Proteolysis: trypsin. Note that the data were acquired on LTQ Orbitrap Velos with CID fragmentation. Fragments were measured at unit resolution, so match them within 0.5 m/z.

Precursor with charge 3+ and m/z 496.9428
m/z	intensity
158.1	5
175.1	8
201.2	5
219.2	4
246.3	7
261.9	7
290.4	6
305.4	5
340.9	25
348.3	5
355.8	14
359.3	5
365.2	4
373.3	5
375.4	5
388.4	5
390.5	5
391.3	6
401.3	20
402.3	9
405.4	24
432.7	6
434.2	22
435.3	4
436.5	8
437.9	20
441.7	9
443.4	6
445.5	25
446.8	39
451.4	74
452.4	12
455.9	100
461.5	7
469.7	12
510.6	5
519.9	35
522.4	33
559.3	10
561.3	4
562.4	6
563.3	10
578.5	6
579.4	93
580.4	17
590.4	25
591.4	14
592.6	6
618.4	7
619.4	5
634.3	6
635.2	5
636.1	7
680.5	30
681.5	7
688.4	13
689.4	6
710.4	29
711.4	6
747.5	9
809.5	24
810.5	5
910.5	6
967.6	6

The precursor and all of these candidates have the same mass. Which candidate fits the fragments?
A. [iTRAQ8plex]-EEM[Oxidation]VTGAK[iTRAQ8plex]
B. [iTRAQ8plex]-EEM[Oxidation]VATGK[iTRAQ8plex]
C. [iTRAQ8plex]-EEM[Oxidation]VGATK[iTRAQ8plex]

A fits best. Matched b and y ions per candidate: 14 for A, 9 for B and 8 for C.

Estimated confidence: 99%
Annotated peaks: 340.9 (y4^2+), 355.8 (b3^2+), 390.5 (y5^2+), 405.4 (b4^2+), 434.2 (b1), 435.3 (b1 iso1), 446.8 (b5-18^2+), 451.4 (y1), 452.4 (y1 iso1), 455.9 (b5^2+), 519.9 (b7^2+), 522.4 (y2), 562.4 (y3-17), 563.3 (b2), 579.4 (y3), 580.4 (y3 iso1), 680.5 (y4), 681.5 (y4 iso1), 710.4 (b3), 711.4 (b3 iso1), 809.5 (b4), 810.5 (b4 iso1), 910.5 (b5), 967.6 (b6)